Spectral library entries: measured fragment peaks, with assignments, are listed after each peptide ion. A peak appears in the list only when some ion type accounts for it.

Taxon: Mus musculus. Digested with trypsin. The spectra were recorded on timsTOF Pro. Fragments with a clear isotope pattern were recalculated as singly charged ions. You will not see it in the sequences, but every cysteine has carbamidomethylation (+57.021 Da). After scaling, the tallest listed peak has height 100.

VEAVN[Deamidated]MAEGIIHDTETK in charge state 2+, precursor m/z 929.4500
229.118   38% <b2> | 300.151   31% <b3> | 478.245   26% <y4> | 514.246   16% <b5> | 645.291   25% <b6> | 730.341   100% <y6> | 843.420   21% <y7> | 920.440   22% <precursor-H2O++> | 1013.534   32% <y9> | 1344.644   48% <y12> |
1459.666   18% <y13>
Confidence: confident